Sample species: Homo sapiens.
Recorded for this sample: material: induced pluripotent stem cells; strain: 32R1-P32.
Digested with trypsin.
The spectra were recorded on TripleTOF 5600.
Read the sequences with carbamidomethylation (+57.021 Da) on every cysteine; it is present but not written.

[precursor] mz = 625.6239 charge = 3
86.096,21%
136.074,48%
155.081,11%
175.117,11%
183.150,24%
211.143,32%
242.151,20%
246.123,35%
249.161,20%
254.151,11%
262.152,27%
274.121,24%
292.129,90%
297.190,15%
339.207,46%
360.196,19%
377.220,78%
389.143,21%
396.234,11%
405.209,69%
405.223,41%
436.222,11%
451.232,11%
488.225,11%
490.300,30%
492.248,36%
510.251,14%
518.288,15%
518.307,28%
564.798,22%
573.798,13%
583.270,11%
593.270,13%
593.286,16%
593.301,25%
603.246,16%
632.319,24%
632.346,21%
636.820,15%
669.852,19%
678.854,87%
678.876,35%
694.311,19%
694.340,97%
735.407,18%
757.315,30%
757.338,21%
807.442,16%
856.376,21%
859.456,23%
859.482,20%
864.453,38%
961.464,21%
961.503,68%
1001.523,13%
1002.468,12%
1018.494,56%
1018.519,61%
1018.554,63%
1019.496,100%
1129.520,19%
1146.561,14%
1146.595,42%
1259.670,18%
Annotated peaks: y5 (632.32); y7 +NL (859.46); y8 +C (1019.50); y8^2 (510.25); y11^2 +PGV (636.82); y12^2 +D (694.34); b2 +SW (274.12); b3 +D (389.14); b4 +V (488.23); b5 +D (603.25); b7 +PG (757.32); b8 +V (856.38); y8-17 (1002.47); a2 (246.12); internal PGV (254.15); imm(L/I) (86.10)
Top hit: SWDVDPGVCNLDEQLK (prob. 99%)
Modifications: only the fixed ones
Chemical formula: C80H123N21O29S
Monoisotopic mass: 1873.8516 Da
Error: -0.9 ppm
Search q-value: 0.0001
Protein's organism: Homo sapiens
Measured neutral mass: 1873.850 Da